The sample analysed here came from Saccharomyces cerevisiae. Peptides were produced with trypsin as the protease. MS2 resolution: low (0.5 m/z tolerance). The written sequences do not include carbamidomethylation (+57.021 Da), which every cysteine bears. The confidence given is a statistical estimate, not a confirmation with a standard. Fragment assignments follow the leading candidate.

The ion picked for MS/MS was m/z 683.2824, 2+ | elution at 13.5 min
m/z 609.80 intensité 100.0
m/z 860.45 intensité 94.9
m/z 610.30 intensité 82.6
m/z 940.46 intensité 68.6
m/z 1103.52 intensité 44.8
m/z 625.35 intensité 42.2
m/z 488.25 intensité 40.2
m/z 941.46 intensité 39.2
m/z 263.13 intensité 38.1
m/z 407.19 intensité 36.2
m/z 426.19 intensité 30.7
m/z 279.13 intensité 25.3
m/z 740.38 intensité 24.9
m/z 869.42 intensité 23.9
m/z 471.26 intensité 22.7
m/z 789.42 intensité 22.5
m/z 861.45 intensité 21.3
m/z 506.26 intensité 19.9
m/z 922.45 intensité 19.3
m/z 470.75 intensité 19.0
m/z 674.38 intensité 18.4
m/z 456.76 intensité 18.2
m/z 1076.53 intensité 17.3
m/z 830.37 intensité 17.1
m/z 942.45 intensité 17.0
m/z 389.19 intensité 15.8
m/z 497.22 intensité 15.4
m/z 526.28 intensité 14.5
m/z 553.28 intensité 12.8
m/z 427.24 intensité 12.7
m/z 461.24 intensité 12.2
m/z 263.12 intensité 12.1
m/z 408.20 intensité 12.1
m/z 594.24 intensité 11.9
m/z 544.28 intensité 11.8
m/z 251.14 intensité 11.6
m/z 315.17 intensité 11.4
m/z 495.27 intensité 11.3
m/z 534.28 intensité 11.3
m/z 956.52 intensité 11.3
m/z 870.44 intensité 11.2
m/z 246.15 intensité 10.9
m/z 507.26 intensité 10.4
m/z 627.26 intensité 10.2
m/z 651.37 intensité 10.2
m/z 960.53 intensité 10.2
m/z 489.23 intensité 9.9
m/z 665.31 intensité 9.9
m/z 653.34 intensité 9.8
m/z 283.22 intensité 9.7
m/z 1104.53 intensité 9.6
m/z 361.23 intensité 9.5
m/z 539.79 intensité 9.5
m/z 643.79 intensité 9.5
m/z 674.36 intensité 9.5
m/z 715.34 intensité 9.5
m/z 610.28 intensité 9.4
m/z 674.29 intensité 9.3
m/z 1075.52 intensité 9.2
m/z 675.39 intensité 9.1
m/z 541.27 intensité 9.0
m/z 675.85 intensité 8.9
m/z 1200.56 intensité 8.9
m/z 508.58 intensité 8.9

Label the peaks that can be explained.
y2	263.13
y3	426.19
y4	497.22
b4	389.19
b5	526.28
b6	625.35
b7	740.38
b8	869.42
b9	940.46
b10	1103.52
b11^2	609.80
b9-18	922.45
b11-18	1200.56
a4	361.23
a10	1075.52
prec-18^2	674.38
b8 M+1	870.44
b9 M+1	941.46
b10 M+1	1104.53

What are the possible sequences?
SPGFHVDEAYDE [0.99]

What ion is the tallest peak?
The peak at m/z 609.80 belongs to b11^2, i.e. the first 11 residues (SPGFHVDEAYD), charge 2+.

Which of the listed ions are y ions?
y2, y3 and y4.

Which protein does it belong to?
Iron transport multicopper oxidase FET5 (FET5, P43561), residues 433 to 444.